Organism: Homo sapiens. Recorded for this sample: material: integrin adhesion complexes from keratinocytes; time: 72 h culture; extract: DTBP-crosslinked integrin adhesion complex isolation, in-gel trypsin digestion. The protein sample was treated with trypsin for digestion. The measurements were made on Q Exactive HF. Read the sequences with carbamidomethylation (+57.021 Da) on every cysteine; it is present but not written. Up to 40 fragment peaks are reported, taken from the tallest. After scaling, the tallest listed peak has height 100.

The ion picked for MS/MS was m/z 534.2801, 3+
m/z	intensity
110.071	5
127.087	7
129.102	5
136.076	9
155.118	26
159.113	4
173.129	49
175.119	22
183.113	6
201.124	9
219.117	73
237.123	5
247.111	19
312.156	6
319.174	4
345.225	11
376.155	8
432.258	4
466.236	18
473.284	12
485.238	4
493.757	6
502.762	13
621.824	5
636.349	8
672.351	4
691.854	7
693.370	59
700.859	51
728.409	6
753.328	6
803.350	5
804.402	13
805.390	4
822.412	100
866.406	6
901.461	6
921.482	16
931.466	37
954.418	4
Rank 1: SIGTANRPMGAGEALR
Estimated confidence: fairly confident
Modified residues: none
Elemental formula: C65H113N23O22S
Theoretical neutral mass: 1599.8151 Da
Share of listed intensity explained: 26%
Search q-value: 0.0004
Species: Homo sapiens
Observed mass: 1599.818 Da
Assignments:
- y1, 175.12
- y8, 804.40
- y9, 901.46
- y12^2+, 621.82
- y13^2+, 672.35
- y14^2+, 700.86
- b2, 201.12
- y14-H2O^2+, 691.85
- b2-H2O, 183.11
- a2, 173.13